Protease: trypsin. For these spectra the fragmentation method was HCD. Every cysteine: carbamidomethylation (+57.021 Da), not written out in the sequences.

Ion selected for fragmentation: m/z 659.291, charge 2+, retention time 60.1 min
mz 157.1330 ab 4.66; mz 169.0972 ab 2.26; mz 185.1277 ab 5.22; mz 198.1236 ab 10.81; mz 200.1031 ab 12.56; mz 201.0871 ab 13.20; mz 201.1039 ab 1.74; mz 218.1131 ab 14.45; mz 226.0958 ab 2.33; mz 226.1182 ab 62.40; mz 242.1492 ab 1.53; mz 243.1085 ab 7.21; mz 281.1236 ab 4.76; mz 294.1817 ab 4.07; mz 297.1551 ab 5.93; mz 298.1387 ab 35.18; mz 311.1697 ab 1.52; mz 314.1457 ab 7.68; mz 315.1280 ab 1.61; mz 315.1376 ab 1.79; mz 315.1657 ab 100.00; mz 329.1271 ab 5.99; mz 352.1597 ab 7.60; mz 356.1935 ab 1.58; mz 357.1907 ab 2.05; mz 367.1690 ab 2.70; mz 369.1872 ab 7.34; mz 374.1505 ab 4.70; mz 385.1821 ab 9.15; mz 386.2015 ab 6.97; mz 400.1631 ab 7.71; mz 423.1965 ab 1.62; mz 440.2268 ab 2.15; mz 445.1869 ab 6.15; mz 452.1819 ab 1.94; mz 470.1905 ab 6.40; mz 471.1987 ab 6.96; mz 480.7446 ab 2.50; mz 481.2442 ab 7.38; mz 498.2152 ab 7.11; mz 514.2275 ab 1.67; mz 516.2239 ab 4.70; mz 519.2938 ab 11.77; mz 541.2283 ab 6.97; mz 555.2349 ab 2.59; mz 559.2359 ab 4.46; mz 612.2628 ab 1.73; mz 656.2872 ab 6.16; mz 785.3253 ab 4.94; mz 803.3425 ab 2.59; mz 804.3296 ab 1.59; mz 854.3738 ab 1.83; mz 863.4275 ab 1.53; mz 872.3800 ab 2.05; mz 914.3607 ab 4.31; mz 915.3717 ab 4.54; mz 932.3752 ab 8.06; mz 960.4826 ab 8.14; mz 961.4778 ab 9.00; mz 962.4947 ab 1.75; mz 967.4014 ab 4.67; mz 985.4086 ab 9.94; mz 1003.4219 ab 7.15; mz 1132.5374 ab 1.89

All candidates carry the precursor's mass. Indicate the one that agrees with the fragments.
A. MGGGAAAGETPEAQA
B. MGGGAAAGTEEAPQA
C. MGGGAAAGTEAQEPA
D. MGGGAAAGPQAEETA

B, MGGGAAAGTEEAPQA. Number of matched b and y ions: 5 for A, 9 for B, 4 for C and 3 for D.

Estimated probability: 0.99
Fragment ions: 218.11: y2; 315.17: y3; 386.20: y4; 374.15: b5; 445.19: b6; 516.22: b7; 803.34: b10; 932.38: b11; 1003.42: b12; 200.10: y2-H2O; 201.09: y2-NH3; 297.16: y3-H2O; 298.14: y3-NH3; 498.22: b7-H2O; 555.23: b8-H2O; 656.29: b9-H2O; 785.33: b10-H2O; 914.36: b11-H2O; 985.41: b12-H2O; 169.10: int AP; 198.12: int PQ-CO; 226.12: int PQ; 243.11: int GGGA; 201.10: y2-H2O isotope; 915.37: b11-H2O isotope
Apparently also in the isolation window: LAGNPSQEPQFK [z=2] - 185.13: b2; 242.15: b3; 294.18: y2; 356.19: b4; 519.29: y4; 863.43: y7; 960.48: y8